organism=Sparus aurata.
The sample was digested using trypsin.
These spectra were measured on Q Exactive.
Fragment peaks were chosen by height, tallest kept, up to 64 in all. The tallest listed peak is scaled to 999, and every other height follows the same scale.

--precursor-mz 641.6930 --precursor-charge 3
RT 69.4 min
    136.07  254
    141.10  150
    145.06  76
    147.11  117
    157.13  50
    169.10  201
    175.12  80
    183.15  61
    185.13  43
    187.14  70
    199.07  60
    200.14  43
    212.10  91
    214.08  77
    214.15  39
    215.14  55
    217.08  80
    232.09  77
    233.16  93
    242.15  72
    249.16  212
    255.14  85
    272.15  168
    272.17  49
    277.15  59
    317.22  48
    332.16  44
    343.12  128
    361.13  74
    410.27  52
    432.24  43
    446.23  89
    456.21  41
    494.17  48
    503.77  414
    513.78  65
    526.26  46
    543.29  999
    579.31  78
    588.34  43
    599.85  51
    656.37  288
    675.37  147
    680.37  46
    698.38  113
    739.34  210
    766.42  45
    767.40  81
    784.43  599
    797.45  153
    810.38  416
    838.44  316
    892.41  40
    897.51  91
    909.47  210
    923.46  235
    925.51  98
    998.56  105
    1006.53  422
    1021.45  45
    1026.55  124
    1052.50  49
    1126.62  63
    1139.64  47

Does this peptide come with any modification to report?
No, none.

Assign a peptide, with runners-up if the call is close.
KAPISNSVQTIQLPSSPR (99%)

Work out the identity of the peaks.
175.12 [y1], 272.17 [y2], 446.23 [y4], 543.29 [y5], 272.15 [y5++], 656.37 [y6], 784.43 [y7], 897.51 [y8], 998.56 [y9], 1126.62 [y10], 200.14 [b2], 410.27 [b4], 249.16 [b5++], 698.38 [b7], 797.45 [b8], 925.51 [b9], 1026.55 [b10], 513.78 [b10++], 1139.64 [b11], 255.14 [y2-NH3], 526.26 [y5-NH3], 766.42 [y7-H2O], 767.40 [y7-NH3], 680.37 [b7-H2O], 141.10 [int(AP-CO)], 169.10 [int(AP)], 187.14 [int(TI-CO)], 214.15 [int(IQ-CO)], 215.14 [int(TI)], 242.15 [int(IQ)]
Probable second peptide in the scan: SGSELAC(+57.02)FDAVK (2+, m/z 642.30): 145.06 [b2], 147.11 [y1], 232.09 [b3], 317.22 [y3], 361.13 [b4], 432.24 [y4], 579.31 [y5], 739.34 [y6], 810.38 [y7], 923.46 [y8], 1052.50 [y9]